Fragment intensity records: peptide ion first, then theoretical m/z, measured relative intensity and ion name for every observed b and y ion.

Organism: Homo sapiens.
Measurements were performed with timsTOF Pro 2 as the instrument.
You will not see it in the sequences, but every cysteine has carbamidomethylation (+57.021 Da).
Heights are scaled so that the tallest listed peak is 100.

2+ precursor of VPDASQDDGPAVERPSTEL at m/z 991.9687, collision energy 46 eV
(312.16,53%) b3
(383.19,51%) b4
(449.22,74%) y4
(470.22,46%) b5
(546.28,74%) y5
(598.28,81%) b6
(702.38,39%) y6
(713.31,79%) b7
(828.34,95%) b8
(831.42,100%) y7
(885.36,49%) b9
(930.49,60%) y8
(982.41,24%) b10
(1001.53,32%) y9
(1053.45,17%) b11
(1098.58,31%) y10
(1152.52,23%) b12
(1155.60,56%) y11
(1270.63,75%) y12
(1385.65,50%) y13
(1437.66,47%) b14
(1513.71,36%) y14
(1600.74,43%) y15

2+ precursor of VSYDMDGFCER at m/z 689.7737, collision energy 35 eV
(464.19,54%) y3
(465.20,24%) b4
(611.26,13%) y4
(668.28,100%) y5
(711.27,12%) b6
(783.31,83%) y6
(914.35,17%) y7
(915.36,33%) b8
(1029.38,63%) y8
(1192.44,20%) y9
(1279.47,21%) y10

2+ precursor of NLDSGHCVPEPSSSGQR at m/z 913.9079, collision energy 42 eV
(534.26,99%) y5
(624.27,100%) b6
(718.35,78%) y7
(784.30,56%) b7
(883.37,69%) b8
(944.44,58%) y9
(1043.51,41%) y10
(1109.47,53%) b10
(1203.54,78%) y11

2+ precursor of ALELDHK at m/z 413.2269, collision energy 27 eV
(284.17,47%) y2
(314.17,28%) b3
(399.20,24%) y3
(512.28,42%) y4
(641.33,100%) y5
(754.41,43%) y6